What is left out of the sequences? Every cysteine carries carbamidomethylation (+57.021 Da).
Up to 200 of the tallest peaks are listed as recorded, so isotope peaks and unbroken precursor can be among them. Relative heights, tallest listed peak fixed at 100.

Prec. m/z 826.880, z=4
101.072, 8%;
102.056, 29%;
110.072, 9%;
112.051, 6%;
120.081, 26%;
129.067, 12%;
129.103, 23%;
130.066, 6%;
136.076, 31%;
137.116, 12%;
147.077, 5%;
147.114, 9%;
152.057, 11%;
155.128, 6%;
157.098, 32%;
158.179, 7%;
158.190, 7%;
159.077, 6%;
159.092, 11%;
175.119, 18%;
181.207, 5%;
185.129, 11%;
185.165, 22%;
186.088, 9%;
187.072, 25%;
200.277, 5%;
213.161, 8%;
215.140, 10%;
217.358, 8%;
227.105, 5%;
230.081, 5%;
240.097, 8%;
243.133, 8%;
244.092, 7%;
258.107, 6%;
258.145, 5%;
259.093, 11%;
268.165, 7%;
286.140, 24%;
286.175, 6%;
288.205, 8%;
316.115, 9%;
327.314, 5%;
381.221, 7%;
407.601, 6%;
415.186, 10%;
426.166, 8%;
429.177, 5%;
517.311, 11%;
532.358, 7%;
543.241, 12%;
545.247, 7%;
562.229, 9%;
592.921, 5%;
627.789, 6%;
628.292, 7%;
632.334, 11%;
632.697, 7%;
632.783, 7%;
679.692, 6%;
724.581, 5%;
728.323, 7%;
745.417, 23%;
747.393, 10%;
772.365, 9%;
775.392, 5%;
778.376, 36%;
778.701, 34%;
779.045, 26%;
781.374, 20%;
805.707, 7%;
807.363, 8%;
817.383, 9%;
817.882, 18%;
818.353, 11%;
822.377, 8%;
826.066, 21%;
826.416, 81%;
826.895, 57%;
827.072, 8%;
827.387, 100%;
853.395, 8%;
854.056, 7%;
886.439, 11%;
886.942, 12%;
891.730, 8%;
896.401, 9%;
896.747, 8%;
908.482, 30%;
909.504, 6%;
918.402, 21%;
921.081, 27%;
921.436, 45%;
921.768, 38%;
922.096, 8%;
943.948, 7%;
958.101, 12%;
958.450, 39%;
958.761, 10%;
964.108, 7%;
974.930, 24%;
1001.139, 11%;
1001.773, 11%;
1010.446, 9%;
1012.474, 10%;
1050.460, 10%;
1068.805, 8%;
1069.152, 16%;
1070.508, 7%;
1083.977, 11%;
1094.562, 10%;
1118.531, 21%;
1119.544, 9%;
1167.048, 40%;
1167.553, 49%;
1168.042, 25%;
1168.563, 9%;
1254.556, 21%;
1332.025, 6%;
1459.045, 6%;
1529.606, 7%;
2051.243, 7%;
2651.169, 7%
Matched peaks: 175.119 y1 +R; 288.205 y2 +L; 517.311 y4 +QT; 632.334 y5 +D; 745.417 y6 +L; 908.482 y7 +Y; 1094.562 y8 +W; 781.374 y12²⁺; 886.439 y14²⁺ +PI; 943.948 y15²⁺ +D; 1012.474 y16²⁺ +H; 1118.531 y18²⁺ +PD; 1167.048 y19²⁺ +P; 778.376 y19³⁺; 921.081 y23³⁺; 1068.805 y27³⁺; 157.098 b2 +VG; 286.140 b3 +E; 415.186 b4 +E; 543.241 b5 +Q; 728.323 b7 +GQ; 772.365 y12-H2O²⁺; 1050.460 b10-H2O; 129.103 a2; 258.145 a3; 822.377 prec-NH3⁴⁺; 316.115 int(GEE); 562.229 int(PPDHD); 101.072 immonium Q; 102.056 immonium E; 110.072 immonium H; 136.076 immonium Y; 159.092 immonium W; 886.942 y14²⁺+i; 1167.553 y19²⁺+i
Ranking: {"VGEEQGQENPPDHDPIHDQSWYLDQTLR with an M+1 precursor": "50%", "VGEEQGQEN(+0.98)PPDHDPIHDQSWYLDQTLR": "35%"}
Either deamidation, or the instrument picked a heavier isotope.
Protein's organism: Homo sapiens

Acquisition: The sample derives from Homo sapiens. The sample was digested using trypsin. Peptide fragmentation: HCD.